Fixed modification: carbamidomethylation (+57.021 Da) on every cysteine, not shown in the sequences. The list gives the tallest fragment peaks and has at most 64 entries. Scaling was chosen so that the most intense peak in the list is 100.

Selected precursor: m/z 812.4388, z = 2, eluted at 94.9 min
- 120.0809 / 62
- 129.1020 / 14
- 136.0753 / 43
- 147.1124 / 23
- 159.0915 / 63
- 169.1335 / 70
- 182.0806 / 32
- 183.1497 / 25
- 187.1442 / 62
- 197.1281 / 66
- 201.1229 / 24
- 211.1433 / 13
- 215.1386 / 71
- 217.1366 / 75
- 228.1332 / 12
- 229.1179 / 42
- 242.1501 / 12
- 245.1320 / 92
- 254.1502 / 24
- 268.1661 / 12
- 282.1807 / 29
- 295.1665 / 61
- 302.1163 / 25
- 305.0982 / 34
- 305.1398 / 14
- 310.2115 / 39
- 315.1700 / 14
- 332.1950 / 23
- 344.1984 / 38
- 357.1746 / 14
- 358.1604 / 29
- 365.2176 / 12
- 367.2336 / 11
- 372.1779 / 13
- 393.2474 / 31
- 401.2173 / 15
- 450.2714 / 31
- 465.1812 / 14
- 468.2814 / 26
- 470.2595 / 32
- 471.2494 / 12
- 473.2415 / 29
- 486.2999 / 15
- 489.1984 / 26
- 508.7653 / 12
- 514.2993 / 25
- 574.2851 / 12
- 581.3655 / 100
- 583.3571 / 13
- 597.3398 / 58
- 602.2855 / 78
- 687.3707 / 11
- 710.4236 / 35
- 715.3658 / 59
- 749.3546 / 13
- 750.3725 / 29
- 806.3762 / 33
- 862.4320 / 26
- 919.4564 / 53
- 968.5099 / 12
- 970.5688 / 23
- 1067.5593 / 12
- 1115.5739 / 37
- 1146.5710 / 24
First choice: IMVEEIFGPVLTIY
Confidence: 99%
Other contenders: nothing close
Modifications: none
Calculated monoisotopic mass: 1622.8630 Da
Error: +0.0 ppm
Share of listed intensity explained: 41%
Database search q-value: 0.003
Taxon: Psylliodes chrysocephalus
Termini: one end was not made by the enzyme
Residues whose order the peaks leave open: I1-M2, P9-V10, L11-T12
Peak assignments: 245.1320 is b2; 602.2855 is b5; 217.1366 is a2; 120.0809 is immonium F; 295.1665 is y2; 715.3658 is b6; 919.4564 is b8; 136.0753 is immonium Y; 310.2115 is internal PVL; 344.1984 is b3; 1115.5739 is b10; 182.0806 is y1; 358.1604 is internal VEE; 473.2415 is b4; 489.1984 is internal MVEE; 862.4320 is b7; 254.1502 is internal GPV; 401.2173 is internal FGPV; 372.1779 is internal EEI; 574.2851 is a5; 367.2336 is internal GPVL; 687.3707 is a6

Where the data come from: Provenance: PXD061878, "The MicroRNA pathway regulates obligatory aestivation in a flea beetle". Species of origin: Psylliodes chrysocephalus. The study asks whether the microRNA pathway regulates obligatory summer dormancy (aestivation) in the cabbage stem flea beetle. Female adults fed dsRNA against Dicer-1 and Drosha, or control dsRNA against GFP, were sampled before aestivation (5 days) and during aestivation (15 days), with controls also at 30 days. Whole-body proteomes were compared by label-free quantification. Sample details: material: whole body, adult females (pool of 4). The digest was prepared with trypsin. Mass spectrometer Q Exactive, fragmentation HCD.